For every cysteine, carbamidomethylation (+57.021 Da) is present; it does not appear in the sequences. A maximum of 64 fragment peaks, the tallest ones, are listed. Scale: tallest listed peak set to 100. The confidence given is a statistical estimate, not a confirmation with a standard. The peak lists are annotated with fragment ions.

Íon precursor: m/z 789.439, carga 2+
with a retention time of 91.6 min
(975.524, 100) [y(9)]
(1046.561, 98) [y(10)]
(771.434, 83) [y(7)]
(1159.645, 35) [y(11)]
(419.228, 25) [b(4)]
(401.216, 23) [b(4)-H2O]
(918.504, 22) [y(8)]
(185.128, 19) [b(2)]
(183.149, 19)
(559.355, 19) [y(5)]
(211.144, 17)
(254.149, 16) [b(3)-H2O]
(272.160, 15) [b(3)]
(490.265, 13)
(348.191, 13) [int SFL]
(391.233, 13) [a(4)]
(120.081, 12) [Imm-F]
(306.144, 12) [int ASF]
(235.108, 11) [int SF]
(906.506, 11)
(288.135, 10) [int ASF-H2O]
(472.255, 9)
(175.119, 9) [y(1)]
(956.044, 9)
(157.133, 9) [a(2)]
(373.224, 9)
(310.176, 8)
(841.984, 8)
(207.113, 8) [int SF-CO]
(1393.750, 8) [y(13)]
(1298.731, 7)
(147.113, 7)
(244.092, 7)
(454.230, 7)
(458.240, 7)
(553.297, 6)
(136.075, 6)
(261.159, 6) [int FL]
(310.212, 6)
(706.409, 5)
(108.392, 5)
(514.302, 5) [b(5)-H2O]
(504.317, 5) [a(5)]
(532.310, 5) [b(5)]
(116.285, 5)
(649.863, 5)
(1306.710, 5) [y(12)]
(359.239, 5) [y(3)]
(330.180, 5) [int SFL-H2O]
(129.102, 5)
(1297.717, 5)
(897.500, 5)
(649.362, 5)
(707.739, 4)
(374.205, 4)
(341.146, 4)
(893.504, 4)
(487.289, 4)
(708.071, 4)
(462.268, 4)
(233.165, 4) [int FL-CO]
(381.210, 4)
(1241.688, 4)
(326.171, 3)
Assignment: IASFLAGFPDTVALR
Assignment confidence: high
Lower-ranked matches: nothing close
Chemical formula: C74H116N18O20
Theoretical neutral mass: 1576.8613 Da
Matched intensity: 72%
From protein: acetyl-CoA C-acyltransferase (AXG93_4085s1170, A0A176WKD8)
Location: 182-196
Taxon: Marchantia polymorpha

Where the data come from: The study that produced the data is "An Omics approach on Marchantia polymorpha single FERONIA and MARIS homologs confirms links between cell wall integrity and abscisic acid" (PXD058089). The sample was obtained from Marchantia polymorpha. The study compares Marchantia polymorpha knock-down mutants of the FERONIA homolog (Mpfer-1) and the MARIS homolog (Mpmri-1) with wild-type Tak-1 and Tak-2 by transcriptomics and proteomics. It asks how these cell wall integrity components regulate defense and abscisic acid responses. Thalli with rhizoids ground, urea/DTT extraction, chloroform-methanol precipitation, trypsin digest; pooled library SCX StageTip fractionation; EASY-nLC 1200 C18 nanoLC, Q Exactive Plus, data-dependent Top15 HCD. Sample conditions: run type: fraction series; material: thallus with rhizoids; pooled conditions: Tak-1, Tak-2, Mpfer-1, Mpmri-1; extract: strong cation exchange fractionation; fraction: SCX fraction 8. Enzyme used for proteolysis: trypsin. The instrument in this experiment was Q Exactive Plus; ions were fragmented by HCD.